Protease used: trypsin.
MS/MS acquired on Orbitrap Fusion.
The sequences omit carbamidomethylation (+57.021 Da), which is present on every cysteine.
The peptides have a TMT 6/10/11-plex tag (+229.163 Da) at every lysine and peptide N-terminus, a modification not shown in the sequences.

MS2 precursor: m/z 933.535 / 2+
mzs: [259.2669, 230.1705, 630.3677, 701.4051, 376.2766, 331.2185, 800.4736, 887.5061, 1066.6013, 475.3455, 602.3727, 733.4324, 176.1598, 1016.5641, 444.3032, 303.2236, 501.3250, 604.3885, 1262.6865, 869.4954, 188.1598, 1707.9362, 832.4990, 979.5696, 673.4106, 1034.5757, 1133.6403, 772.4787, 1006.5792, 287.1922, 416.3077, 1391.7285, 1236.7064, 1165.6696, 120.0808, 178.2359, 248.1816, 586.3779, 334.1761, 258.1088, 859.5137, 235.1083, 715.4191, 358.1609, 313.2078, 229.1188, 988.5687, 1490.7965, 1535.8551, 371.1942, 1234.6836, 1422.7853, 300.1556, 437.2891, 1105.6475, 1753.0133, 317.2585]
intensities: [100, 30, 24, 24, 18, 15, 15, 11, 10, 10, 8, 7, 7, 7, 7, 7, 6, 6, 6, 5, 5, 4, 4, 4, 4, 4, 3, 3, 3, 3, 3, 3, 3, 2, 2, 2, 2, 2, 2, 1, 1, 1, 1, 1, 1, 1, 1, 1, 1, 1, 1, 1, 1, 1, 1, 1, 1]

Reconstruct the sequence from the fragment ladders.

Precursor m/z 933.535 at 2+ works out to 1865.055 Da neutral mass.

y series (read from the C-terminus; start 19.018, water plus a proton):
y1 376.2766: +357.2588 = K(+229.16)
y2 475.3455: +99.0689 = V
y3 604.3885: +129.0430 = E
y4 733.4324: +129.0439 = E
y5 832.4990: +99.0666 = V
y6 979.5696: +147.0706 = F
y7 1066.6013: +87.0317 = S
y8 1165.6696: +99.0683 = V
y9 1236.7064: +71.0368 = A
y ion 1535.8551: +299.1487 = maybe L/I + W; order not shown
Remaining mass between the last y ion and MH+: 330.21 = T with the terminal +229.16

b ladder, starting at 1.007 for a proton, read from the N-terminus:
b1 331.2185: +330.2112 = T with the terminal +229.16
b2 444.3032: +113.0847 = L/I
b3 501.3250: +57.0218 = G
b4 630.3677: +129.0427 = E
b5 701.4051: +71.0374 = A
b6 800.4736: +99.0685 = V
b7 887.5061: +87.0325 = S
b8 1034.5757: +147.0696 = F
b9 1133.6403: +99.0646 = V
b10 1262.6865: +129.0462 = E
b11 1391.7285: +129.0420 = E
b12 1490.7965: +99.0680 = V
Delta (MH+ - H2O - last b): 357.26 = K(+229.16)

Peptide match TLGEAVSFVEEVK; calc. mass 1865.055 Da. The mass differences alone cannot distinguish L from I.

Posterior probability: 0.99
Matched peaks: intact tag 230.1705, b4 630.3677, b5 701.4051, y1 376.2766, b1 331.2185, b6 800.4736, b7 887.5061, y7 1066.6013, y2 475.3455, a4 602.3727, y4 733.4324, b8-H2O 1016.5641, b2 444.3032, a1 303.2236, b3 501.3250, y3 604.3885, b10 1262.6865, b7-H2O 869.4954, y5 832.4990, y6 979.5696, a5 673.4106, b8 1034.5757, b9 1133.6403, a6 772.4787, a8 1006.5792, a2 416.3077, b11 1391.7285, y9 1236.7064, y8 1165.6696, imm. F 120.0808, y3-H2O 586.3779, int. VSF 334.1761, int. GEA 258.1088, a7 859.5137, int. SF 235.1083, y4-H2O 715.4191, int. VEE 358.1609, int. VE 229.1188, b12 1490.7965, y12 1535.8551, int. LGEA 371.1942, a10 1234.6836, int. LGE 300.1556, a9 1105.6475